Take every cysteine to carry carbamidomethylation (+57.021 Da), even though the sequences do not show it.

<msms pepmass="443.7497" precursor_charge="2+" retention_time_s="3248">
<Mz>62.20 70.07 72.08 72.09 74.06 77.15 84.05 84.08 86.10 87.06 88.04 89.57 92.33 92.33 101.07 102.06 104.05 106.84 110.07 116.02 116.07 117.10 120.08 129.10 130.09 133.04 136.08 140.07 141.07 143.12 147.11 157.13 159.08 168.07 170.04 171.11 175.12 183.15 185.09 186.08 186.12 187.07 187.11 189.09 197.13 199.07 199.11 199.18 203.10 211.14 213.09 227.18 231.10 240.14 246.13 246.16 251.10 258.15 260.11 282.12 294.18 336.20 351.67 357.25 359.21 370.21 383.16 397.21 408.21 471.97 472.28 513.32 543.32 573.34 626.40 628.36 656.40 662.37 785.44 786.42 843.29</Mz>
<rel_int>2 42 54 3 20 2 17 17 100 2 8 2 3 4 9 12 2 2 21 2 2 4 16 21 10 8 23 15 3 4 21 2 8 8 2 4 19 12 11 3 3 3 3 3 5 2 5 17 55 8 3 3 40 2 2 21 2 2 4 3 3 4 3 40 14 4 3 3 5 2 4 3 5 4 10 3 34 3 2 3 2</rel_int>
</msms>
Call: TELADPIK [0.99]
Modified residues: none
Elemental formula: C39H67N9O14
Bonds covered: 6 of 7
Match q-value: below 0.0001
Neutral mass: 885.485 Da
Fragment matches: {"y1": 147.11, "y3": 357.25, "y4": 472.28, "y5": 543.32, "y6": 656.40, "y7": 785.44, "b2": 231.10, "y1-H2O": 129.10, "y1-NH3": 130.09, "b2-H2O": 213.09, "b4-H2O": 397.21, "a1": 74.06, "a2": 203.10, "int AD-CO": 159.08, "int PI-CO": 183.15, "int AD": 187.07, "int PI": 211.14, "imm. P": 70.07, "imm. E-H2O": 84.05, "imm. K-NH3": 84.08, "imm. L/I": 86.10, "imm. D": 88.04, "imm. E": 102.06}

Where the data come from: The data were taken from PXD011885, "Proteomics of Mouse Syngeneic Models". organism=Mus musculus. Sample details: strain: RENCA; tumor type: renal cancer; extract: membrane-enriched fraction. The protease here was trypsin. The spectra come from Q Exactive, and fragmentation was by HCD.